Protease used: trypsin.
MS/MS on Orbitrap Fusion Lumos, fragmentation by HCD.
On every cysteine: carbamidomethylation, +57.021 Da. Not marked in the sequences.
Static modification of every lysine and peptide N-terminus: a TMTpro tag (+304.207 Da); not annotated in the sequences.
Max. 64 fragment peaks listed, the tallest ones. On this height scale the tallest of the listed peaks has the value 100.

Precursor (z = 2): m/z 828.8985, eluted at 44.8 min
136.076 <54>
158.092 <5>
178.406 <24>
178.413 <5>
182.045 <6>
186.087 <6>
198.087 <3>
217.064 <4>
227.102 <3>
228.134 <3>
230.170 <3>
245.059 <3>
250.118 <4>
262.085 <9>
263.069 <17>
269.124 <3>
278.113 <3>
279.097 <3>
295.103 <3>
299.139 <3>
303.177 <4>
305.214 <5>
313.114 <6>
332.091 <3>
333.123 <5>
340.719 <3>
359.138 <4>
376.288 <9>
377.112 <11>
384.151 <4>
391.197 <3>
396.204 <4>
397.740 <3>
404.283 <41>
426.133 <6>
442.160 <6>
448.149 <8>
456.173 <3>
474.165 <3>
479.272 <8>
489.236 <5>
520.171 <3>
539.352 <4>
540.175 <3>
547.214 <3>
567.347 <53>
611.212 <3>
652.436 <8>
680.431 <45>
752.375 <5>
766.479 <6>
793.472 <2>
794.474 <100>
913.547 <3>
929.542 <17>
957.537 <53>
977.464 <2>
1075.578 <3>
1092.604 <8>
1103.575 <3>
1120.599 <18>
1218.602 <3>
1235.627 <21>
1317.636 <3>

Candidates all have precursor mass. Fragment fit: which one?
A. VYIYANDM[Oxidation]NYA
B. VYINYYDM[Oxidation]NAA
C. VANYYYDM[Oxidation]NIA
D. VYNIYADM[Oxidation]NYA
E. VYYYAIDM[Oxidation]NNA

B fits best. For the b and y ions, the match counts are 3 for A, 7 for B, 1 for C, 4 for D and 2 for E.

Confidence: confident
Fragment assignments: b(4) 794.474 | imm(Y) 136.076 | b(2) 567.347 | b(5) 957.537 | b(3) 680.431 | b(1) 404.283 | b(7) 1235.627 | b(6) 1120.599 | a(5) 929.542 | internal DM[Oxidation] 263.069 | internal DM[Oxidation]N 377.112 | a(1) 376.288 | internal M[Oxidation]N 262.085 | internal DM[Oxidation]NA 448.149 | a(6) 1092.604 | a(3) 652.436 | internal YYD 442.160 | internal YDM[Oxidation] 426.133 | a(4) 766.479 | internal NA 186.087 | tag ion 305.214 | internal NA-CO 158.092 | internal M[Oxidation]NA 333.123 | internal NY-CO 250.118 | a(2) 539.352 | internal NY 278.113 | y(5)-NH3 520.171 | internal YIN 391.197 | internal IN 228.134 | internal YD 279.097 | internal YDM[Oxidation]N 540.175 | b(6)-NH3 1103.575 | b(7)-NH3 1218.602